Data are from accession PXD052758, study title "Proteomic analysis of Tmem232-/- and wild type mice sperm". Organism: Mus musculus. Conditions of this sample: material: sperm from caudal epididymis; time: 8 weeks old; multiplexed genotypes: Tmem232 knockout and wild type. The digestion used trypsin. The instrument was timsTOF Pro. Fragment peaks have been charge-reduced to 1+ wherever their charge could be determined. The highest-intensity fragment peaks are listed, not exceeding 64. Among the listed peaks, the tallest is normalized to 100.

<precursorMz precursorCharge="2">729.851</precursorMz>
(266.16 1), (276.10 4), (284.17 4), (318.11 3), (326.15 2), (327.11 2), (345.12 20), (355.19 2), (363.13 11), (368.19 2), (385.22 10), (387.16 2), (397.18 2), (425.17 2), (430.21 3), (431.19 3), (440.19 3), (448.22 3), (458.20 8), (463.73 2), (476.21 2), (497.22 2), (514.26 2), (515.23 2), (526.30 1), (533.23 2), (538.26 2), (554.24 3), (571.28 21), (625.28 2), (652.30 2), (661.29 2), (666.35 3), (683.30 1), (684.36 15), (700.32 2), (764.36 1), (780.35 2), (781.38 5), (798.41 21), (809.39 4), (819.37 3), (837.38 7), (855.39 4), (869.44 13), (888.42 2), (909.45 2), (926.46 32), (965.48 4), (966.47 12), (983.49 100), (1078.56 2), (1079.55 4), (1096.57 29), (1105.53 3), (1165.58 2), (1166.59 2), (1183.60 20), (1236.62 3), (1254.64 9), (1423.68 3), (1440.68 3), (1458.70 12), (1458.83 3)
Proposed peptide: CTASLGGANLGETHK (prob. 0.99)
Matched intensity: 85% | Cleavages seen: 12 of 14 | From protein: CUB and zona pellucida-like domain-containing protein 1 (Cuzd1, P70412) | Residues: 32-46 | Neutral mass: 1457.687 Da | Order taken from the database: C1-T2, H14-K15
Ions assigned:
  284.17 y2+
  385.22 y3+
  514.26 y4+
  571.28 y5+
  684.36 y6+
  798.41 y7+
  869.44 y8+
  926.46 y9+
  463.73 y9++
  983.49 y10+
  1096.57 y11+
  1183.60 y12+
  1254.64 y13+
  276.10 b3+
  363.13 b4+
  476.21 b5+
  533.23 b6+
  661.29 b8+
  888.42 b10+
  266.16 y2-H2O+
  368.19 y3-NH3+
  666.35 y6-H2O+
  781.38 y7-NH3+
  909.45 y9-NH3+
  965.48 y10-H2O+
  966.47 y10-NH3+
  1078.56 y11-H2O+
  1079.55 y11-NH3+
  1165.58 y12-H2O+
  1236.62 y13-H2O+
  345.12 b4-H2O+
  458.20 b5-H2O+
  515.23 b6-H2O+
  448.22 a5+
  1458.70 precursor+
  425.17 internal GETH
  1166.59 y12-H2O+ isotope